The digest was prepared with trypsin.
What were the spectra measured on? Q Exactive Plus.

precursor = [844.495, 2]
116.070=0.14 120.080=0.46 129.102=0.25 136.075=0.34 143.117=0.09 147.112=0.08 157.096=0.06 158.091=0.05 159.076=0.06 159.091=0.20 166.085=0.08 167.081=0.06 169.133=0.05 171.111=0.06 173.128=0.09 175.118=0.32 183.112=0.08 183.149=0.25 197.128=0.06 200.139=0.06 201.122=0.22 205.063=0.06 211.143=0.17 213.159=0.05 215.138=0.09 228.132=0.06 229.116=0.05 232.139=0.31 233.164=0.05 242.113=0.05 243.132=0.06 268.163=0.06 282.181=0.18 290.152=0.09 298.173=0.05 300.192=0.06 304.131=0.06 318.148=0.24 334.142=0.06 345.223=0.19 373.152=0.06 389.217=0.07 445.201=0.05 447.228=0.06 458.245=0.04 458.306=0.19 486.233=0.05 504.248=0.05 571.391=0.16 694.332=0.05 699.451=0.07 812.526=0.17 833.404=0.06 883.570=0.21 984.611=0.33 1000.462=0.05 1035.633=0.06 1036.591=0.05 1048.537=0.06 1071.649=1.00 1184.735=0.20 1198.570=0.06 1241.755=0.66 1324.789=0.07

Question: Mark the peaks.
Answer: 143.117 internal-GL-CO, 158.091 y1-NH3, 171.111 internal-GL, 173.128 a2, 175.118 y1, 183.112 b2-H2O, 201.122 b2, 205.063 internal-M[Oxidation]G, 232.139 y2, 282.181 b3-H2O, 300.192 b3, 304.131 internal-VM[Oxidation]G, 318.148 internal-M[Oxidation]GL, 334.142 internal-SVM[Oxidation], 345.223 y3, 447.228 b4, 458.306 y4, 486.233 b5-H2O, 504.248 b5, 571.391 y5, 699.451 y6, 812.526 y7, 883.570 y8, 984.611 y9, 1071.649 y10, 1184.735 y11, 1241.755 y12, 1324.789 y13-CH4SO

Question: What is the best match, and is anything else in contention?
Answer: ISVM[Oxidation]GLSTALQILLGR, probability 99%

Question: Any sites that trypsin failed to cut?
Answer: No missed cleavages.

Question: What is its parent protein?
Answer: Endoplasmic reticulum oxidoreductin 1 (PTTT1_LOCUS38371, A0A8J9X520), residues 229 to 244.

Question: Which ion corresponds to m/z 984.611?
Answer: m/z 984.611 is due to y9, that is, the last 9 residues (TALQILLGR), charge 1+.